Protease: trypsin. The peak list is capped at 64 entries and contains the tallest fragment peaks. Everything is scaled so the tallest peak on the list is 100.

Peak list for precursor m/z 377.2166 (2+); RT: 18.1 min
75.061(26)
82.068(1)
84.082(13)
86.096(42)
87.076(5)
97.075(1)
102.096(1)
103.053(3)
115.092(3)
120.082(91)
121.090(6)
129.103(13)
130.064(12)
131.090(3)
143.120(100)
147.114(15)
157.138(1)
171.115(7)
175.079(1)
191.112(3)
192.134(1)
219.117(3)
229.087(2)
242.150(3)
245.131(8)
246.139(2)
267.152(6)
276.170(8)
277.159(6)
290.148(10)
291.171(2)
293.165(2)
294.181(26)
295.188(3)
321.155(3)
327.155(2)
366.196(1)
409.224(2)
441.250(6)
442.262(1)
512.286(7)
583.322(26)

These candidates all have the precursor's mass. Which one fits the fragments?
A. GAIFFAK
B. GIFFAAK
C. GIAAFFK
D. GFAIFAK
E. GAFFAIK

The peptide is GIAAFFK (C). Matched ions (b and y): 3 for A, 3 for B, 7 for C, 1 for D and 1 for E.

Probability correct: 99%
Annotated peaks:
Imm-K-NH3 84.082
Imm-L/I 86.096
Imm-F 120.082
y1-H2O 129.103
a2 143.120
y1 147.114
b2 171.115
internal-AF 219.117
b3 242.150
y2-H2O 276.170
internal-AAF 290.148
y2 294.181
y2 iso1 295.188
y3 441.250
y4 512.286
y5 583.322